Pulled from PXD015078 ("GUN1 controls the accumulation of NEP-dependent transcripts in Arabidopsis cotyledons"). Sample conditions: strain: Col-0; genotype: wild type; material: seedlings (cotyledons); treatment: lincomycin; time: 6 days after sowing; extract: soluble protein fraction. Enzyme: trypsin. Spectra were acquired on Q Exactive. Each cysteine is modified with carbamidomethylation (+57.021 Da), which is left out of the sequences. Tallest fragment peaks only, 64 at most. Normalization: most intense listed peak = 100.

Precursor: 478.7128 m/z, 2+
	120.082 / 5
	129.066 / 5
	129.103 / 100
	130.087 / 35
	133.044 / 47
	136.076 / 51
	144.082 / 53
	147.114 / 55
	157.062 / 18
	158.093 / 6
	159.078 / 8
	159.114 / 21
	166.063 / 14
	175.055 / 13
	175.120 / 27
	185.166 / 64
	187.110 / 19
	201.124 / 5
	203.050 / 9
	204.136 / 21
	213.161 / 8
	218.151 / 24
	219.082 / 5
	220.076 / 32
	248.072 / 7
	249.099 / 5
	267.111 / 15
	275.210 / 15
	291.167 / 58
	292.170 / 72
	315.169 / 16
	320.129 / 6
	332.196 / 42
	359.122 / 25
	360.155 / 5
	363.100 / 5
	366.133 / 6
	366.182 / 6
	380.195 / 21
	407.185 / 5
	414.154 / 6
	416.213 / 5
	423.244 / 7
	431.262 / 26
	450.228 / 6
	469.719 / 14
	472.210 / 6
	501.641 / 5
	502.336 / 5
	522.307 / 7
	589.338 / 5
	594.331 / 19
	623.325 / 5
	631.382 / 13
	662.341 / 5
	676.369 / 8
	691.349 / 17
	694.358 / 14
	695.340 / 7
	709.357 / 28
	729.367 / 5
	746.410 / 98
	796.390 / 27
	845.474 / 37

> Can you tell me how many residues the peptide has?
A total of 8 residues.

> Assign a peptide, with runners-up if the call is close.
- CSS[Formyl]YVNAK 90%

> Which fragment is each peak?
129.103: y1-H2O; 130.087: y1-NH3; 133.044: a1; 136.076: immonium Y; 147.114: y1; 201.124: y2-NH3; 218.151: y2; 220.076: a2; 248.072: b2; 315.169: y3-NH3; 332.196: y3; 363.100: b3; 366.133: SS[Formyl]Y internal; 431.262: y4; 594.331: y5; 691.349: y6-H2O; 709.357: y6; 796.390: y7

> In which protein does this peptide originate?
Beta-glucosidase 23 (BGLU23, Q9SR37), residues 222 to 229 (shared; other genes: 2).

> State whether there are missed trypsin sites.
Zero missed sites.

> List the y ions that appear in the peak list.
y1, y2, y3, y4, y5, y6 and y7.